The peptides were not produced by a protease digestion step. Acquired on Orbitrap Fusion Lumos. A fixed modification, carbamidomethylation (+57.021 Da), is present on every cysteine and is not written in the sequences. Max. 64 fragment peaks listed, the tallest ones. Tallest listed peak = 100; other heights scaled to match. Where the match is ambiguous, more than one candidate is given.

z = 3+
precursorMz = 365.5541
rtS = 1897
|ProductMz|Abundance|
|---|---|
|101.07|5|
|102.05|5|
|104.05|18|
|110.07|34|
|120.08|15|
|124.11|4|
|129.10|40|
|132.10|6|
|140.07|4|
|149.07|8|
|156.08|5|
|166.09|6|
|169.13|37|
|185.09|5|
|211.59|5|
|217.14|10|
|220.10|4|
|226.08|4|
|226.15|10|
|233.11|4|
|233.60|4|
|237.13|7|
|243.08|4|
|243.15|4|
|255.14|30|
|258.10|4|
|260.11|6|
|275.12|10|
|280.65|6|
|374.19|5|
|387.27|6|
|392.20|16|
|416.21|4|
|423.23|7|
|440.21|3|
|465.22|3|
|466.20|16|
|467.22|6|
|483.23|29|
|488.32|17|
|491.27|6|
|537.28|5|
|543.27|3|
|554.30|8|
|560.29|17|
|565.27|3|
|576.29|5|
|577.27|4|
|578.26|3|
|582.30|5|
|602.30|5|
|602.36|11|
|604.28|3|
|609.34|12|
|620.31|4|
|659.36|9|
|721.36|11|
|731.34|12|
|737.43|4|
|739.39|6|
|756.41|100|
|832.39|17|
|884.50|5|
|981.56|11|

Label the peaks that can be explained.
| m/z | ion |
|---|---|
| 166.09 | y1 +F |
| 423.23 | y3 +TR |
| 560.29 | y4 +H |
| 280.65 | y4++ |
| 659.36 | y5 +V |
| 756.41 | y6 +P |
| 884.50 | y7 +K |
| 981.56 | y8 +P |
| 543.27 | y4-NH3 |
| 739.39 | y6-NH3 |
| 110.07 | immonium H |
| 120.08 | immonium F |

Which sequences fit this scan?
IPKPVHTRF - 99%